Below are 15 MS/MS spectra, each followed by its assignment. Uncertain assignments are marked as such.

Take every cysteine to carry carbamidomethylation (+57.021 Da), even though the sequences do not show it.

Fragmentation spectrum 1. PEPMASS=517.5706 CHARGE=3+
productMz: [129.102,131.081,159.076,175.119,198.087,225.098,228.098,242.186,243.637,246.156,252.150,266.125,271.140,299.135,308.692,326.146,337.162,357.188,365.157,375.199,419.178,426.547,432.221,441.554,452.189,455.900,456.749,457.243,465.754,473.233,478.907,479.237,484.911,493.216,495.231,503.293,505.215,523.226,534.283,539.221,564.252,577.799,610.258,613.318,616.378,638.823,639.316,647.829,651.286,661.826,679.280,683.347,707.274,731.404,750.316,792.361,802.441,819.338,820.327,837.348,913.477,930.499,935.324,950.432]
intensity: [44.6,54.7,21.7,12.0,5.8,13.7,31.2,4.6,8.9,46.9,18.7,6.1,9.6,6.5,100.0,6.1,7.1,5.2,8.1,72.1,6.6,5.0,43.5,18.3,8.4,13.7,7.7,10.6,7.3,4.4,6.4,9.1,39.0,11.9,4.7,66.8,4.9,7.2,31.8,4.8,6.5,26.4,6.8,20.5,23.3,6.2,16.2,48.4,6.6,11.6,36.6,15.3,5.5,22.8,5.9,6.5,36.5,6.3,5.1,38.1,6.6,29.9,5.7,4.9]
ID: SAS(ph)ASHQADIKEAR (98%)
Annotation:
m/z 308.692: y5^2
m/z 375.199: y3
m/z 503.293: y4
m/z 131.081: a2
m/z 647.829: y12-98^2
m/z 246.156: y2
m/z 484.911: parent-98^3
m/z 837.348: b9-98
m/z 802.441: y7
m/z 534.283: y9^2
m/z 228.098: b3-98
m/z 930.499: y8
m/z 577.799: y10^2
m/z 616.378: y5
m/z 731.404: y6
m/z 159.076: b2
m/z 613.318: y11^2
m/z 252.150: y4^2
m/z 683.347: y13-98^2
m/z 225.098: internal SH
m/z 175.119: y1
m/z 457.243: y8-17^2
m/z 243.637: y4-17^2
m/z 452.189: internal HQAD
m/z 456.749: y8-18^2
m/z 465.754: y8^2
m/z 523.226: b6-98
m/z 337.162: internal HQA
m/z 913.477: y8-17
m/z 419.178: b9-98^2
m/z 651.286: b7-98
m/z 299.135: b4-98
m/z 266.125: internal HQ
m/z 326.146: b7-98^2
m/z 935.324: b9
m/z 357.188: y3-18
m/z 950.432: b10-98
m/z 242.186: internal IK

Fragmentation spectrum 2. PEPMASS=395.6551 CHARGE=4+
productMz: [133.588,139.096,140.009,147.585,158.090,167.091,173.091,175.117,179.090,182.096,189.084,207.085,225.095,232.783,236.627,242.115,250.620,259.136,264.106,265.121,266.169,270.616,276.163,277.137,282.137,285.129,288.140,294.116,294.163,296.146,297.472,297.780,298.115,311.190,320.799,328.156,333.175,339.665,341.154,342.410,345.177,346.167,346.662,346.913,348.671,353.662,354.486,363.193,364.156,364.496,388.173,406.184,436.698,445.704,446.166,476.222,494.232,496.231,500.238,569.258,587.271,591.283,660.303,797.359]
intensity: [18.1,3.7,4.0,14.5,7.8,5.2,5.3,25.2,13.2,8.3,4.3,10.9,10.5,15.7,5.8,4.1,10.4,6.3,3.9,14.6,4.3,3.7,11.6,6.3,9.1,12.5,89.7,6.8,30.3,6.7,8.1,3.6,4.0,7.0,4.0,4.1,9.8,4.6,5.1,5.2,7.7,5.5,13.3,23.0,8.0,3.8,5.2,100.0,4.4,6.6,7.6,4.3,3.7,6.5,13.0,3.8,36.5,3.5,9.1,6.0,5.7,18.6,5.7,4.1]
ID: RHS(ph)HSHS(ph)PMSTR (65%); or RHSHS(ph)HS(ph)PMSTR (30%)
The doubt is over which residue is modified.
Annotation (top candidate):
m/z 363.193: y3
m/z 494.232: y4
m/z 294.163: b2
m/z 175.117: y1
m/z 591.283: y5
m/z 147.585: b2^2
m/z 446.166: b7-98^2
m/z 276.163: y2
m/z 207.085: internal HS-18
m/z 225.095: internal HS
m/z 500.238: b4-98
m/z 158.090: y1-17
m/z 345.177: y3-18
m/z 296.146: y5^2
m/z 259.136: y2-17
m/z 277.137: b2-17
m/z 660.303: y6-98
m/z 587.271: b5-98
m/z 346.167: y3-17
m/z 189.084: internal ST
m/z 266.169: a2
m/z 797.359: y7-98
m/z 476.222: y4-18

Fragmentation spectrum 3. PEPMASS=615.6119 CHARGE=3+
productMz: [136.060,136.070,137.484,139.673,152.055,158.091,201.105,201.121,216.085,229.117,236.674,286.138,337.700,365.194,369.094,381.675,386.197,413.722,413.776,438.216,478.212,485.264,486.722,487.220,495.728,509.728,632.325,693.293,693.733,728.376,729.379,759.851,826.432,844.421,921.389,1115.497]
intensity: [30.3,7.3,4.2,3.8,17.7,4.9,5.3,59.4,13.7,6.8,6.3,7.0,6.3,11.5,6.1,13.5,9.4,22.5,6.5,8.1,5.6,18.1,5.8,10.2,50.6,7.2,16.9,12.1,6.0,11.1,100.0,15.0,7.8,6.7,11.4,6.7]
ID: unassigned

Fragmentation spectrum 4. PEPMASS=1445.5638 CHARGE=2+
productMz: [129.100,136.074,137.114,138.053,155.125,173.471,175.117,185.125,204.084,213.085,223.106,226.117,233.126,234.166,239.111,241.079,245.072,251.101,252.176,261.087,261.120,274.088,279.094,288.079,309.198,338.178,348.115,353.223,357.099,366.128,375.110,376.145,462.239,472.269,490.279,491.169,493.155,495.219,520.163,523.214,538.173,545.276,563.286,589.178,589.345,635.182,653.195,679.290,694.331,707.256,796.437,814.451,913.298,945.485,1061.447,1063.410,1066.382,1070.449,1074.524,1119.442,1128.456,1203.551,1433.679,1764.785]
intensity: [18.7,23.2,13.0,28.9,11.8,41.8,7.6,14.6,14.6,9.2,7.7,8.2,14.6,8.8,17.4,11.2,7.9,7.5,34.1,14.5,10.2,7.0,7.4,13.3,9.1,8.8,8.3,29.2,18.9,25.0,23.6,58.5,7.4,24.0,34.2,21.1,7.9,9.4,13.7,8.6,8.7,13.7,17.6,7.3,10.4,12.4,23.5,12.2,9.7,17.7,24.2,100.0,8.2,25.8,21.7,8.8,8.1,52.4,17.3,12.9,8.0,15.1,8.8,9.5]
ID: DGDSYDPYDFS(ph)DTEEEMPQVHTPK(+8) (95%)
Annotation:
m/z 814.451: y7
m/z 376.145: internal YDP
m/z 1070.449: y18-98^2
m/z 490.279: y4
m/z 252.176: y2
m/z 353.223: y3
m/z 945.485: y8
m/z 366.128: internal DSY
m/z 796.437: y7-18
m/z 472.269: y4-18
m/z 375.110: b4
m/z 653.195: b6
m/z 136.074: imm Y
m/z 491.169: internal DPYD
m/z 357.099: b4-18
m/z 563.286: internal PQVHT
m/z 239.111: internal HT
m/z 1074.524: y9
m/z 1203.551: y10
m/z 233.126: internal PY-28
m/z 261.087: internal EM
m/z 520.163: b5-18
m/z 288.079: b3
m/z 137.114: y1-18
m/z 1119.442: y18^2
m/z 635.182: b6-18
m/z 155.125: y1
m/z 589.345: y5
m/z 261.120: internal PY
m/z 1764.785: y15-98
m/z 213.085: internal DP
m/z 338.178: internal VHT
m/z 234.166: y2-18
m/z 1433.679: y12
m/z 538.173: b5
m/z 523.214: internal PYDF
m/z 348.115: internal DSY-18
m/z 913.298: b8
m/z 226.117: internal PQ
m/z 223.106: internal SY-28
m/z 251.101: internal SY
m/z 462.239: internal PQVH
m/z 279.094: internal YD

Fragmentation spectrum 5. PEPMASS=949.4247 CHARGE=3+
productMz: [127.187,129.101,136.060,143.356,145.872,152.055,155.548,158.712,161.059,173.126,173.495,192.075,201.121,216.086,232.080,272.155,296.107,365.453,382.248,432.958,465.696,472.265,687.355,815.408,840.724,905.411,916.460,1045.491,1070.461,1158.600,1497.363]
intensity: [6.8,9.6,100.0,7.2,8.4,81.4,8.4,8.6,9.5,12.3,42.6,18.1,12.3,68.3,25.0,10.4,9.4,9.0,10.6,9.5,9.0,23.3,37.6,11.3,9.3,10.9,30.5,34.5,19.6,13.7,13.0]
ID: not identified

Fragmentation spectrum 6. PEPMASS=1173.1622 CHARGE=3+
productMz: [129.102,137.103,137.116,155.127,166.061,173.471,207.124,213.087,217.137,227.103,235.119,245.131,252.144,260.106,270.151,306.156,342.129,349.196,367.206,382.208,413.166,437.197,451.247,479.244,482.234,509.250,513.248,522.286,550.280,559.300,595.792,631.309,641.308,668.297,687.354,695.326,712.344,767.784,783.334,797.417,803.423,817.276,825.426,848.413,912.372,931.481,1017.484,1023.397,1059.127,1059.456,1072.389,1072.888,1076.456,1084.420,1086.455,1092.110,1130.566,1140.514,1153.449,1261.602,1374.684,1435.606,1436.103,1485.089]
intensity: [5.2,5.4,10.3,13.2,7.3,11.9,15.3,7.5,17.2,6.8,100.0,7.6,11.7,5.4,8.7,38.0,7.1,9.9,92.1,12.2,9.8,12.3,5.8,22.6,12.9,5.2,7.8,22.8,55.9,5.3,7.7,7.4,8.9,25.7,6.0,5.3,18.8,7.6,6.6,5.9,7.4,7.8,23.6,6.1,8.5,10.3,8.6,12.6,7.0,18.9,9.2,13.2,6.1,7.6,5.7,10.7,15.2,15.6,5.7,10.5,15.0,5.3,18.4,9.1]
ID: MLPHAPGVQMQAIPEDAVHEDS(ph)GDEDGEDPDK(+8) (99%)
Annotation:
m/z 235.119: internal PH
m/z 367.206: y3
m/z 550.280: b5
m/z 306.156: internal PHA
m/z 668.297: y6
m/z 522.286: a5
m/z 479.244: b4
m/z 217.137: a2
m/z 207.124: internal PH-28
m/z 1072.888: y19^2+i
m/z 155.127: y1
m/z 482.234: y4
m/z 1023.397: y19-98^2
m/z 382.208: internal PGVQ
m/z 252.144: y2-18
m/z 137.116: y1-18
m/z 931.481: b9
m/z 349.196: y3-18
m/z 413.166: internal PEDA
m/z 1072.389: y19^2
m/z 641.308: internal PGVQMQ
m/z 270.151: y2
m/z 912.372: y8
m/z 513.248: internal PGVQM
m/z 595.792: b11^2
m/z 245.131: b2
m/z 1084.420: y10
m/z 767.784: y14-98^2
m/z 213.087: internal DP
m/z 803.423: b8
m/z 631.309: b12^2
m/z 342.129: internal PED
m/z 227.103: internal PE
m/z 451.247: a4
m/z 260.106: internal QM
m/z 1435.606: y27-98^2
m/z 559.300: internal PHAPGV

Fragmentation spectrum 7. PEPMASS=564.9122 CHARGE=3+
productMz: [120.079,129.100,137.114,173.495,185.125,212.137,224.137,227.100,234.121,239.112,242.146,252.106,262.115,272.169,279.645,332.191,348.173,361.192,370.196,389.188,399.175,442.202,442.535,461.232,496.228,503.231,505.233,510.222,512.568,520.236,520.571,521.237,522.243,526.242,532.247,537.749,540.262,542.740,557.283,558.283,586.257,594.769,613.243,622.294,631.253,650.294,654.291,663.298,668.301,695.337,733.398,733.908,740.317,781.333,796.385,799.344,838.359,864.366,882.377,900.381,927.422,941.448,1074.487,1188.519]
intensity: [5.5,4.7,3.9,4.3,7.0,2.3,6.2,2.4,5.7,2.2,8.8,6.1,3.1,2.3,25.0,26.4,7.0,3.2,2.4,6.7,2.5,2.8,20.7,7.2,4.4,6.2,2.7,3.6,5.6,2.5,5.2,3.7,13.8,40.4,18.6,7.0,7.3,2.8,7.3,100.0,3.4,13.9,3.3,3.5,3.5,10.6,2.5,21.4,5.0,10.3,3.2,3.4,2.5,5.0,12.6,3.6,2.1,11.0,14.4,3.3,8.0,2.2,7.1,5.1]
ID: SS(ph)IHNFMTHPEFR(+10) (50%); or S(ph)SIHNFMTHPEFR(+10) (50%)
The doubt is over which residue is modified.
Annotation (top candidate):
m/z 558.283: y4
m/z 332.191: y2
m/z 279.645: y4^2
m/z 663.298: y10^2
m/z 442.535: y10^3
m/z 532.247: parent-98^3
m/z 594.769: y9^2
m/z 796.385: y6
m/z 695.337: y5
m/z 927.422: y7
m/z 461.232: y3
m/z 1074.487: y8
m/z 185.125: y1
m/z 348.173: y5^2
m/z 537.749: y8^2
m/z 252.106: internal HN
m/z 234.121: internal NF-28
m/z 120.079: imm F
m/z 1188.519: y9
m/z 668.301: b6-98
m/z 521.237: b5-98
m/z 799.344: b7-98
m/z 586.257: y9-17^2
m/z 900.381: b8-98
m/z 262.115: internal NF
m/z 654.291: y10-18^2
m/z 399.175: internal HNF
m/z 227.100: internal PE
m/z 239.112: internal TH

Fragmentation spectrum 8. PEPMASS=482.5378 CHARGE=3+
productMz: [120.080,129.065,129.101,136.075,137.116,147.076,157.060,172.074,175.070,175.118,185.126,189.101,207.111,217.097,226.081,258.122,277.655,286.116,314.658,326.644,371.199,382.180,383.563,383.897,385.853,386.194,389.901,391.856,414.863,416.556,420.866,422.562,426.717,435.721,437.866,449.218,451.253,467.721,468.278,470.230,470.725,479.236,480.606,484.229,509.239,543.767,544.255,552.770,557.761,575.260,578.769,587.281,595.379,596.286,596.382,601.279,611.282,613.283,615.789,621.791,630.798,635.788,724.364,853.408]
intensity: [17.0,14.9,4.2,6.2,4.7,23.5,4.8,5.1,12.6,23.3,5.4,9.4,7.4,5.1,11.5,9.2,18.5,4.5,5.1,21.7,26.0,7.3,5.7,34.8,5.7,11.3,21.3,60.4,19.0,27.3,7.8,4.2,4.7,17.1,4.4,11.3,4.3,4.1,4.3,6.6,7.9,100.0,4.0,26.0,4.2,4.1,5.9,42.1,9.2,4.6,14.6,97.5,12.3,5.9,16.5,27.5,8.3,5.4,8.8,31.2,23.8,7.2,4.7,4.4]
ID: SSS(ph)FSELCHRR (80%); or SS(ph)SFSELCHRR (10%)
The doubt is over which residue is modified.
Annotation (top candidate):
m/z 479.236: y7^2
m/z 552.770: y8^2
m/z 371.199: y5^2
m/z 630.798: y10-98^2
m/z 147.076: a2
m/z 175.118: y1
m/z 435.721: y6^2
m/z 120.080: imm F
m/z 175.070: b2
m/z 611.282: y4-17
m/z 470.725: y7-17^2
m/z 470.230: y7-18^2
m/z 544.255: y8-17^2
m/z 314.658: y4^2
m/z 157.060: b2-18
m/z 724.364: y5-17
m/z 426.717: y6-18^2
m/z 853.408: y6-17
m/z 468.278: y3
m/z 451.253: y3-17
m/z 543.767: y8-18^2

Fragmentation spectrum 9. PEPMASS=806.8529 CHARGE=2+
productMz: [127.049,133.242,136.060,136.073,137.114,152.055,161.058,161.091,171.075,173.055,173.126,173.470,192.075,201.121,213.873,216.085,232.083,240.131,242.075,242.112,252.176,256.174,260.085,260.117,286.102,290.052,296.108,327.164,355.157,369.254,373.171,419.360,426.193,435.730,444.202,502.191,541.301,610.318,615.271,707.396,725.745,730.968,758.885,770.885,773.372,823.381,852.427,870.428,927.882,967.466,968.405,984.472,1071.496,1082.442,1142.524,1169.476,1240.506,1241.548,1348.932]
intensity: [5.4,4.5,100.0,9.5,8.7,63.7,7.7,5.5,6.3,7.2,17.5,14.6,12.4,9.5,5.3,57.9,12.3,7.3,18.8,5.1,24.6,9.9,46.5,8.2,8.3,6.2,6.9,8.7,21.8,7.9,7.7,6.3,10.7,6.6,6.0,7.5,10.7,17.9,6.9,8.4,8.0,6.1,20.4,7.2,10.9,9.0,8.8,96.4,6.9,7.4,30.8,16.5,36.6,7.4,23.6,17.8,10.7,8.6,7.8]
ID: DGSLASNPYS(ph)GDLTK(+8) (99%)
Annotation:
m/z 870.428: y8-98
m/z 260.085: b3
m/z 1071.496: y10-98
m/z 968.405: y8
m/z 1142.524: y11-98
m/z 355.157: b4-18
m/z 242.075: b3-18
m/z 610.318: y6-98
m/z 1169.476: y10
m/z 173.126: internal SL-28
m/z 984.472: y9-98
m/z 773.372: y7-98
m/z 1240.506: y11
m/z 541.301: y5
m/z 426.193: b5-18
m/z 256.174: y2
m/z 136.073: imm Y
m/z 201.121: internal SL
m/z 137.114: y1-18
m/z 369.254: y3
m/z 373.171: b4
m/z 1082.442: y9
m/z 173.055: b2
m/z 435.730: y8-98^2
m/z 444.202: b5

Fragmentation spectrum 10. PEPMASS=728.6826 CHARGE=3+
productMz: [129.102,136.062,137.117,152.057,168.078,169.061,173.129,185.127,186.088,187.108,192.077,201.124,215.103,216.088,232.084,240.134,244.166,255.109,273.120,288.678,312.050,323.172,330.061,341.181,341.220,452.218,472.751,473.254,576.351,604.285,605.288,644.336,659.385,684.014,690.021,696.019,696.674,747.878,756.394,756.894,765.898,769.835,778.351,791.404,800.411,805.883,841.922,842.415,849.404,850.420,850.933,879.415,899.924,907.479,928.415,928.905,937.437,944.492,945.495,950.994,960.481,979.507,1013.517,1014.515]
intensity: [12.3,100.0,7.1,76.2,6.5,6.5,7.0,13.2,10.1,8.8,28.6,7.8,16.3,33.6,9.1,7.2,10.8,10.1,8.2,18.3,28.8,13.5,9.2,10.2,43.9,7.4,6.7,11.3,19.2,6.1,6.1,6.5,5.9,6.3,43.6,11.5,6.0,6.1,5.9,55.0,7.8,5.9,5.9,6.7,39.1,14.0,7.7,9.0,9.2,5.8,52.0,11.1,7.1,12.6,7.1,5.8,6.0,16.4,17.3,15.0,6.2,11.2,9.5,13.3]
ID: QGSITSPQANEQSVT(ph)PQR(+10)R(+10) (80%); or QGSITSPQANEQS(ph)VTPQR(+10)R(+10) (15%)
The doubt is over which residue is modified.
Annotation (top candidate):
m/z 756.894: y13-98^2
m/z 850.933: y15-98^2
m/z 800.411: y14-98^2
m/z 576.351: y4
m/z 288.678: y4^2
m/z 950.994: y17-98^2
m/z 805.883: y13^2
m/z 185.127: y1
m/z 907.479: y16-98^2
m/z 696.019: parent-98^3
m/z 979.507: y18-98^2
m/z 186.088: b2
m/z 255.109: b3-18
m/z 849.404: y14^2
m/z 273.120: b3
m/z 899.924: y15^2
m/z 168.078: b2-18
m/z 169.061: b2-17
m/z 644.336: y11-98^2
m/z 659.385: y5-98

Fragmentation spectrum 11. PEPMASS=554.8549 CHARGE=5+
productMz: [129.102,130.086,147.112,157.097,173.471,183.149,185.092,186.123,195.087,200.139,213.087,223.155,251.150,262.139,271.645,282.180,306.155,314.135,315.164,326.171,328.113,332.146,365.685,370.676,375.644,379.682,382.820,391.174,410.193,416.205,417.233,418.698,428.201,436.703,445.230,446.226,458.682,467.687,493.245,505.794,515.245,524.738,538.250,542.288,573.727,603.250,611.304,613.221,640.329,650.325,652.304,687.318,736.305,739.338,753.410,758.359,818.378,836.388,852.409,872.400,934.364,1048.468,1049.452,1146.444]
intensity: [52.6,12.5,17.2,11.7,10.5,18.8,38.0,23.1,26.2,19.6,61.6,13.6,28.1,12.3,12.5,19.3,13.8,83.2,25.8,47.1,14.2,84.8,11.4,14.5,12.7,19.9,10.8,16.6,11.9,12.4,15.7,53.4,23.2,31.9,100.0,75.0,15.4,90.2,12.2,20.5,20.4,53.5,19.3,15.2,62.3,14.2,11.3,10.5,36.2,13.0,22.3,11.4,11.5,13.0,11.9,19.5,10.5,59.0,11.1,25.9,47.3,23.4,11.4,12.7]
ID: GHHLPSENLGKEPLDPDPSHS(ph)PSDK (95%)
Annotation:
m/z 445.230: b4
m/z 467.687: y8^2
m/z 332.146: b3
m/z 314.135: b3-18
m/z 446.226: y4
m/z 573.727: y10^2
m/z 213.087: internal DP
m/z 836.388: y8-98
m/z 524.738: y10-98^2
m/z 418.698: y8-98^2
m/z 129.102: y1-18
m/z 934.364: y8
m/z 326.171: internal PLD
m/z 185.092: internal PS
m/z 436.703: b8^2
m/z 251.150: internal HL
m/z 195.087: b2
m/z 872.400: b8
m/z 315.164: b6^2
m/z 1048.468: y10-98
m/z 186.123: internal GK
m/z 652.304: y6-98
m/z 515.245: y5-98
m/z 379.682: b7^2
m/z 758.359: b7
m/z 538.250: internal PLDPD
m/z 147.112: y1
m/z 417.233: a4
m/z 458.682: y8-18^2
m/z 542.288: b5
m/z 370.676: b7-18^2
m/z 328.113: internal DPD
m/z 306.155: b6-18^2
m/z 223.155: internal HL-28
m/z 739.338: y7-98
m/z 650.325: b12^2
m/z 375.644: y6^2
m/z 1146.444: y10
m/z 130.086: y1-17
m/z 271.645: b5^2
m/z 262.139: y2
m/z 493.245: b9^2
m/z 157.097: internal PS-28
m/z 736.305: y13^2
m/z 687.318: y13-98^2
m/z 611.304: b6-18
m/z 382.820: y10^3
m/z 613.221: y5

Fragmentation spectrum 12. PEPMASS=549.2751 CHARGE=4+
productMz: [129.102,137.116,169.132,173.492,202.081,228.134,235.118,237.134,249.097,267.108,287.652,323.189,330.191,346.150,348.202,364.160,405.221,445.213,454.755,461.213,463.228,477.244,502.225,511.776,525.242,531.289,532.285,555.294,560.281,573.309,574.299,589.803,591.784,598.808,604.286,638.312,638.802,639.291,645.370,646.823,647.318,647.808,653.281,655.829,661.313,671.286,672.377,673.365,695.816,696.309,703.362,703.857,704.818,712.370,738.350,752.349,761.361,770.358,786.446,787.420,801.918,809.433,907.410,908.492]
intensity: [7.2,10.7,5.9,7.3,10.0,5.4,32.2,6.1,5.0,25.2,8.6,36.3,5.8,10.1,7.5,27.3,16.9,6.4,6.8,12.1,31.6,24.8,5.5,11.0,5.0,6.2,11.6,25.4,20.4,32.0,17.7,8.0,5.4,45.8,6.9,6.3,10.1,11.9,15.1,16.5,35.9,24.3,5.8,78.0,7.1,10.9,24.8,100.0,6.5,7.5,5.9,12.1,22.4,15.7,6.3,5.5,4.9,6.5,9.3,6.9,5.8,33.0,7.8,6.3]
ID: IPHEPVINSSNVHVGSRGS(ph)K (80%); or IPHEPVINSSNVHVGS(ph)RGSK (15%)
The doubt is over which residue is modified.
Annotation (top candidate):
m/z 673.365: b6
m/z 655.829: y13-98^2
m/z 598.808: y12-98^2
m/z 809.433: y8-98
m/z 235.118: internal PH
m/z 573.309: y6-98
m/z 463.228: internal HEPV
m/z 364.160: internal PHE
m/z 555.294: y11-98^2
m/z 267.108: internal HE
m/z 477.244: b4
m/z 672.377: y7-98
m/z 704.818: y13^2
m/z 560.281: internal PHEPV
m/z 574.299: b5
m/z 405.221: y8-98^2
m/z 712.370: y14-98^2
m/z 645.370: a6
m/z 703.857: b13-18^2
m/z 461.213: internal PHEP
m/z 639.291: y12-17^2
m/z 511.776: y10-98^2
m/z 671.286: y6
m/z 346.150: internal PHE-18
m/z 202.081: internal NS
m/z 786.446: b7
m/z 287.652: b5^2
m/z 907.410: y8
m/z 696.309: y13-17^2
m/z 348.202: b3
m/z 129.102: y1-18
m/z 604.286: y11^2
m/z 454.755: y9-98^2
m/z 770.358: y7
m/z 695.816: y13-18^2
m/z 908.492: y9-98
m/z 237.134: internal VH
m/z 330.191: b3-18
m/z 653.281: y6-18
m/z 752.349: y7-18
m/z 228.134: internal IN
m/z 249.097: internal HE-18
m/z 761.361: y14^2

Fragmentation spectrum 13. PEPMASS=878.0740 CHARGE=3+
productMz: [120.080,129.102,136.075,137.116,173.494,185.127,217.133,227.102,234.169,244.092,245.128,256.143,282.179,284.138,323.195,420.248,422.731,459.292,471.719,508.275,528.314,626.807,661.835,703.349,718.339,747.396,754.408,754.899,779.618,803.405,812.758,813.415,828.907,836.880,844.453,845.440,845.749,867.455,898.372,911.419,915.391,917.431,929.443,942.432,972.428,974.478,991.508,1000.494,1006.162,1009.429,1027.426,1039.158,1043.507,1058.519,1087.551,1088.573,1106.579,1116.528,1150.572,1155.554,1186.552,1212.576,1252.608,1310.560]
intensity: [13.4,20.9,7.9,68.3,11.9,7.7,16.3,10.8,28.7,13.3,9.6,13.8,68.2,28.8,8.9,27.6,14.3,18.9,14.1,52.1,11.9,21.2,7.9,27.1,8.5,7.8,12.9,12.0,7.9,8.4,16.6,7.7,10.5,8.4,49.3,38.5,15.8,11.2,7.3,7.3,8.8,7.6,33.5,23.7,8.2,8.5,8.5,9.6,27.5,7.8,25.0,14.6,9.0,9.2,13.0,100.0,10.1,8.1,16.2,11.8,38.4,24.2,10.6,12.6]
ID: K(+8)PS(ph)PSESPEPWK(+8)PFPAVS(ph)PEPR(+10) (65%); or K(+8)PSPSES(ph)PEPWK(+8)PFPAVS(ph)PEPR(+10) (25%); or K(+8)PSPS(ph)ESPEPWK(+8)PFPAVS(ph)PEPR(+10) (5%)
The doubt is over which residue is modified.
Annotation (top candidate):
m/z 1088.573: y10-98
m/z 282.179: y2
m/z 508.275: y4
m/z 844.453: y8-98
m/z 1186.552: y10
m/z 929.443: b9-98
m/z 284.138: internal PW
m/z 234.169: b2
m/z 420.248: internal PWK(+8)
m/z 703.349: b7-98
m/z 1027.426: b9
m/z 1212.576: b11-98
m/z 942.432: y8
m/z 217.133: internal PF-28
m/z 422.731: y8-98^2
m/z 471.719: y8^2
m/z 256.143: internal PW-28
m/z 120.080: imm F
m/z 754.408: y13-98^2
m/z 1310.560: b11
m/z 754.899: y13-98^2+i
m/z 867.455: y15-98^2
m/z 227.102: internal PE
m/z 245.128: internal PF
m/z 323.195: internal WK(+8)
m/z 991.508: y9-98
m/z 803.405: y13^2
m/z 836.880: b14-18^2
m/z 1116.528: y19^2
m/z 661.835: y11^2
m/z 747.396: y7-98
m/z 185.127: y1
m/z 898.372: b8

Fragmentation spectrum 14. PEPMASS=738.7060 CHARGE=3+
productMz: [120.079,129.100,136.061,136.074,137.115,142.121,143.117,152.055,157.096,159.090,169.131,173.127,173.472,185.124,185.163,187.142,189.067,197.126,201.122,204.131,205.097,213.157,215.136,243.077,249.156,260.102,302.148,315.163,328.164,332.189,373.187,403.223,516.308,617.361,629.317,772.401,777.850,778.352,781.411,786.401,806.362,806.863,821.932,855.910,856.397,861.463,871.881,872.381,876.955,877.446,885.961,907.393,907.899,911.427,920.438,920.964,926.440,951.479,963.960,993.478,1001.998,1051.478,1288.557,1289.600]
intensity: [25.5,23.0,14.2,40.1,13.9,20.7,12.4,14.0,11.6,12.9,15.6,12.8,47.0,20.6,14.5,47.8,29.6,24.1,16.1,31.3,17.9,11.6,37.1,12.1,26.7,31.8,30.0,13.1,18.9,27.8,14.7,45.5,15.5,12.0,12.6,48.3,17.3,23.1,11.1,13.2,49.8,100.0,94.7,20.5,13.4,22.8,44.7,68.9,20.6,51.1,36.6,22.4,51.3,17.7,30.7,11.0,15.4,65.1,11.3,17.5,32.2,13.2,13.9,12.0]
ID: LTMQVSS(ph)LQREPFTIAQGK (50%); or LTMQVS(ph)SLQREPFTIAQGK (45%)
The doubt is over which residue is modified.
Annotation (top candidate):
m/z 821.932: y15-98^2
m/z 951.479: y17-98^2
m/z 772.401: y14-98^2
m/z 187.142: a2
m/z 403.223: y4
m/z 215.136: b2
m/z 885.961: y16-98^2
m/z 1001.998: y18-98^2
m/z 204.131: y2
m/z 332.189: y3
m/z 120.079: imm F
m/z 197.126: b2-18
m/z 129.100: y1-18
m/z 861.463: y8
m/z 328.164: b3-18
m/z 516.308: y5
m/z 926.440: y16-17^2
m/z 315.163: y3-17
m/z 629.317: y11-17^2
m/z 617.361: y6

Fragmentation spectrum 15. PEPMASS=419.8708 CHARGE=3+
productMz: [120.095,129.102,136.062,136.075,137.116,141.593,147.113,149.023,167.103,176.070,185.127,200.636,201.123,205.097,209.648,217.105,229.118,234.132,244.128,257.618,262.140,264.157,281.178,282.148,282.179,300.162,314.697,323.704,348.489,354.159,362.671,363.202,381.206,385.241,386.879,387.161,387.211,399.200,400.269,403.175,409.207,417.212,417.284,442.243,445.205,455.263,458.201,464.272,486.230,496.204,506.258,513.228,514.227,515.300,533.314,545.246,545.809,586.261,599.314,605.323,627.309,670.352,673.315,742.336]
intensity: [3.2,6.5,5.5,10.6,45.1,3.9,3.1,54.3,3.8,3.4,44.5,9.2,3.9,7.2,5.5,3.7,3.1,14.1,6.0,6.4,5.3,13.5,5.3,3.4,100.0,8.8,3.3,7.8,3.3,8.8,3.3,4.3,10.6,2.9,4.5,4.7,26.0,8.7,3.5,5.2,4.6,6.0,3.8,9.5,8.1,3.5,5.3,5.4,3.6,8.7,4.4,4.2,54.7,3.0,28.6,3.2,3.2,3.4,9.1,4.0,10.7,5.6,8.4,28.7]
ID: S(ph)YR(+10)DLDK(+8)PR(+10) (99%)
Annotation:
m/z 282.179: y2
m/z 514.227: b4-98
m/z 185.127: y1
m/z 742.336: b6-98
m/z 533.314: y4
m/z 387.211: parent-98^3
m/z 627.309: b5-98
m/z 136.075: imm Y
m/z 399.200: b3-98
m/z 445.205: internal YR(+10)D
m/z 323.704: y5^2
m/z 257.618: b4-98^2
m/z 209.648: y3^2
m/z 464.272: y7^2
m/z 201.123: internal DL-28
m/z 141.593: y2^2
m/z 455.263: y7-18^2
m/z 282.148: internal R(+10)D
m/z 314.697: y5-18^2
m/z 545.809: y8^2
m/z 229.118: internal DL
m/z 515.300: y4-18

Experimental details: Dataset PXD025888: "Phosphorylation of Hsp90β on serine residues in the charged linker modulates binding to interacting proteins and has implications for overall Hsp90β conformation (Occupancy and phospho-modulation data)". The biological source of the sample is Homo sapiens. Spectra were acquired on Orbitrap Fusion.